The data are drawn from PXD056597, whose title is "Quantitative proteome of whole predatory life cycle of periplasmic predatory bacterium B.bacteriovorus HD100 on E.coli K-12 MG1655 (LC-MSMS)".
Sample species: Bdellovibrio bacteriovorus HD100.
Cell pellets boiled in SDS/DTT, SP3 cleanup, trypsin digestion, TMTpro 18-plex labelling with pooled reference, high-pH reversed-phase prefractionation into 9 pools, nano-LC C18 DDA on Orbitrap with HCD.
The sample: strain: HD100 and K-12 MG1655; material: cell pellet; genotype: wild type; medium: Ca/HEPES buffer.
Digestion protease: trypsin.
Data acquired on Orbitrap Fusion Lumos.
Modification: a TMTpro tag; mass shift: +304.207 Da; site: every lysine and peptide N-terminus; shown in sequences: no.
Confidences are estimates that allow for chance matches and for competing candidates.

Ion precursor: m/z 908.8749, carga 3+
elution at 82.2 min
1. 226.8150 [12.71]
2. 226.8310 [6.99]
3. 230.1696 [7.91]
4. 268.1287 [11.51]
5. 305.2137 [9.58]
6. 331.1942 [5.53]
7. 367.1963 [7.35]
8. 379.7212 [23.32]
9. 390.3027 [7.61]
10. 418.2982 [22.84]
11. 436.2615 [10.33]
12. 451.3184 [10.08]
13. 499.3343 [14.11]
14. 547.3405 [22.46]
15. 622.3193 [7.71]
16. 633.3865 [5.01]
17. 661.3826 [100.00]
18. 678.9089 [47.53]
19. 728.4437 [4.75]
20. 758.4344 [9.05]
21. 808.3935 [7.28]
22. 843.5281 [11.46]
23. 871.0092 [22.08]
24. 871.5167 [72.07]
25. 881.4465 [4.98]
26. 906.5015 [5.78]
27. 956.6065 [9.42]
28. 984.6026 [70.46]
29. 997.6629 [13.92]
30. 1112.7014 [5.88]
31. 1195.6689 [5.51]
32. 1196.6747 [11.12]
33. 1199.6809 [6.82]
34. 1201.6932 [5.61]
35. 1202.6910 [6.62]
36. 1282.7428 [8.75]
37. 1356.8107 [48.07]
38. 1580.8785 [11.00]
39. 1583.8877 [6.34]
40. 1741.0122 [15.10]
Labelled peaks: 451.3184: y1, 997.6629: y3, 499.3343: y3(2+), 1356.8107: y6, 678.9089: y6(2+), 728.4437: y7(2+), 1741.0122: y10, 871.0092: y10(2+), 418.2982: b1, 547.3405: b2, 661.3826: b3, 758.4344: b4, 871.5167: b5, 984.6026: b6, 390.3027: a1, 633.3865: a3, 843.5281: a5, 956.6065: a6, 906.5015: int(PFDNK), 305.2137: cleaved tag
Top candidate: IENPLLPTSVPFDNKK 0.99
Molecular formula: C107[13C]21H209N23[15N]6O34 | Intensity explained: 75% | Bonds covered: 10 of 15 | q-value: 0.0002 | Protein match: Solute-binding protein family 3/N-terminal domain-containing protein (Bd1343, Q6MNB6) | Residues: 248-263 | Residues the ladder does not order: P7-S9, P11-D13, N14-K15